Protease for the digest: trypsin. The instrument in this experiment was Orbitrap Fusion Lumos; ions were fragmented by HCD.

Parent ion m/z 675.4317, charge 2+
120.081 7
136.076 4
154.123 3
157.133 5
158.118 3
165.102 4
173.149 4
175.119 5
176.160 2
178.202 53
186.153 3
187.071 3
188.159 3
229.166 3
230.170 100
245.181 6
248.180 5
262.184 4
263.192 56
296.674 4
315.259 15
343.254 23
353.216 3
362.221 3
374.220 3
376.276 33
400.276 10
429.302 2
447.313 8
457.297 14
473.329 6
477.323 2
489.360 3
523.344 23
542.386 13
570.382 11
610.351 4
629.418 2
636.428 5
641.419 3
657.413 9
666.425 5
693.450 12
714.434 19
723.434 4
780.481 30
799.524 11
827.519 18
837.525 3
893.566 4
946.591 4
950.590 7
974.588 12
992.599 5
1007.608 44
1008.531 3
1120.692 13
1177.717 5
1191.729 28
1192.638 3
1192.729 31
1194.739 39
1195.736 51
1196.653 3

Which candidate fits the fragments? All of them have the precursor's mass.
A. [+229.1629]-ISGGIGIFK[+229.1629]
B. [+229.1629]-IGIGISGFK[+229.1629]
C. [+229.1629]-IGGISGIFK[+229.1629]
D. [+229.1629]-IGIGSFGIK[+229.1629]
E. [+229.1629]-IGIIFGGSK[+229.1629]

Best fit: C

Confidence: very strong, 99%
Fragment annotation: 120.081 is imm(F) | 230.170 is whole tag | 315.259 is a1 | 343.254 is b1 | 376.276 is y1 | 400.276 is b2 | 429.302 is a3 | 457.297 is b3 | 523.344 is y2 | 542.386 is a4 | 570.382 is b4 | 629.418 is a5 | 636.428 is y3 | 657.413 is b5 | 666.425 is precursor-H2O++ | 693.450 is y4 | 714.434 is b6 | 780.481 is y5 | 799.524 is a7 | 827.519 is b7 | 893.566 is y6 | 946.591 is a8 | 950.590 is y7 | 974.588 is b8 | 1007.608 is y8